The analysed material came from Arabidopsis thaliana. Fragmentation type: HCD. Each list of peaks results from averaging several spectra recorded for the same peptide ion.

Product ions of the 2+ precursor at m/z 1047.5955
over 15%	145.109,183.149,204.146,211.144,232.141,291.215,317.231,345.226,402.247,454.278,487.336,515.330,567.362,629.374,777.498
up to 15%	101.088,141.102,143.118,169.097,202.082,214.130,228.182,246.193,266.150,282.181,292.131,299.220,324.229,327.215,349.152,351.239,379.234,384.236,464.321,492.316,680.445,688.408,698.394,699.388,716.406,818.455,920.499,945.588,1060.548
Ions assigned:
291.215	y1 +K[+144.1021]
454.278	y2 +Y
567.362	y3 +L
680.445	y4 +L
777.498	y5 +P
945.588	y7 +PA
232.141	b1 +[+144.1021]-S
345.226	b2 +I
402.247	b3 +G
515.330	b4 +I
629.374	b5 +N
716.406	b6 +S
920.499	b8 +FG
327.215	b2-H2O
384.236	b3-H2O
698.394	b6-H2O
1060.548	b10-H2O
204.146	a1
317.231	a2
487.336	a4
688.408	a6
141.102	AP-CO internal
169.097	AP internal
183.149	PL-CO internal
202.082	NS internal
211.144	PL internal
266.150	PAP internal
282.181	APL internal
292.131	SFG internal
324.229	PLL internal
349.152	NSF internal
379.234	PAPL internal
492.316	PAPLL internal
145.109	intact tag
699.388	b6-H2O 13C
Match: [+144.1021]-SIGINSFGASAPAPLLYK[+144.1021] (0.99)
Modifications: an iTRAQ 4-plex tag on the N-terminus and an iTRAQ 4-plex tag on K18; Intensity explained: 95%; From protein: Transketolase-1, chloroplastic (TKL-1, Q8RWV0); Residues: 707-724; Species: Arabidopsis thaliana